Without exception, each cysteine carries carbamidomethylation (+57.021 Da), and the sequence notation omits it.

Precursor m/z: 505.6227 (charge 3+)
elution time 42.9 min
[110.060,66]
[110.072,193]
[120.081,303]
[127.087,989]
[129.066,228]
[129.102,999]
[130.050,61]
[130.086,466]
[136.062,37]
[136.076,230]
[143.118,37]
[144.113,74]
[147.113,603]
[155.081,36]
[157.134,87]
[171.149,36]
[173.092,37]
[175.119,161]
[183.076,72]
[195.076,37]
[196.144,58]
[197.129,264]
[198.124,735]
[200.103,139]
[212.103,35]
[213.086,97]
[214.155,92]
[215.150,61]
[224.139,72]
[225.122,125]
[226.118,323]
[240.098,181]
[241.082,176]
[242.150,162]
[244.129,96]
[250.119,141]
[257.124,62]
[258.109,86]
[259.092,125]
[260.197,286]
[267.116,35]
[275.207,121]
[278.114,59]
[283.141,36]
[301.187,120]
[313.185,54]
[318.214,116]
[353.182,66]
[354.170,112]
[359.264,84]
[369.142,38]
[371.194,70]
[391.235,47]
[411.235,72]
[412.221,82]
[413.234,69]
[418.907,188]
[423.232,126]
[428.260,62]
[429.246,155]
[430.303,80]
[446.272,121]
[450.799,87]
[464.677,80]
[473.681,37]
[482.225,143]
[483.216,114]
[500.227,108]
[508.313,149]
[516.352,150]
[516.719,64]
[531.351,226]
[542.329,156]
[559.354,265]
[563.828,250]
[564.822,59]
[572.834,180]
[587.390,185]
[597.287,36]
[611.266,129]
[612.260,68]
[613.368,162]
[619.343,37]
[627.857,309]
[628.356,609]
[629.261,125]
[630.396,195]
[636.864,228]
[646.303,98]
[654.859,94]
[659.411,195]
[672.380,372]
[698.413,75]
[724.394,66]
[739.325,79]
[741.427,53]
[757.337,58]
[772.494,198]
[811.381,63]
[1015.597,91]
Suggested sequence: (+43.01)-KAQEDKLQTAVLK - 90% / K(+43.01)AQEDKLQTAVLK - 5%
Mods: carbamylation on the N-terminus
Molecular formula: C65H115N19O22
Precursor mass error: -0.1 ppm
Matched intensity: 38%
Bond coverage: 12 of 12
From protein: Caldesmon (CALD1, Q05682)
Species: Homo sapiens
Labelled peaks, taking the likeliest candidate: y1 147.113, y2 260.197, y3 359.264, y4 430.303, y5 531.351, y6 659.411, y7 772.494, y8 2+ 450.799, y9 2+ 508.313, y10 2+ 572.834, y11 2+ 636.864, y12 2+ 672.380, y1-H2O 129.102, y1-NH3 130.086, y10-H2O 2+ 563.828, y11-H2O 2+ 627.857, y11-NH3 2+ 628.356, b2-NH3 226.118, b4-NH3 483.216, a1 144.113, a2 215.150

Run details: Sampled organism(s): Homo sapiens. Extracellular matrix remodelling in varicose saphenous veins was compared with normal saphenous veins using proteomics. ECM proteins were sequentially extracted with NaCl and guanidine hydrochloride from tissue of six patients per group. Sample conditions: material: saphenous vein tissue; clinical group: normal saphenous vein; extract: 4 M guanidine hydrochloride extract. The proteins had been digested by trypsin. Fragmented by HCD.